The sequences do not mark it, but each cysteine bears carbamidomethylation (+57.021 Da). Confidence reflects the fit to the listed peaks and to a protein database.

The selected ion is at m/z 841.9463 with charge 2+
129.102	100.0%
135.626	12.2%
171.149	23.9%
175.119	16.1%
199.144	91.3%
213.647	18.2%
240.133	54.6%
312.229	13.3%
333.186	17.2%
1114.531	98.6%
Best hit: VVIEKPFGHDLDSAR, 0.90
Chemical formula: C75H119N21O23
Calculated mass: 1681.8788 Da
Mass error: -0.4 ppm
Bond coverage: 5 of 14
Order not shown by the fragments: E4-K5, P6-D12, S13-A14
Peak annotations:
129.102	100.0% <unassigned>
135.626	12.2% <unassigned>
171.149	23.9% <a2>
175.119	16.1% <y1>
199.144	91.3% <b2>
213.647	18.2% <unassigned>
240.133	54.6% <unassigned>
312.229	13.3% <b3>
333.186	17.2% <y3>
1114.531	98.6% <y10>

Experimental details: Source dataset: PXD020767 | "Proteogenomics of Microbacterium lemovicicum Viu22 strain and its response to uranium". The sample analysed here came from Microbacterium sp. LEw-1055. Sample conditions: strain: Viu22. Cleavage enzyme: trypsin. Spectra were acquired on Q Exactive HF.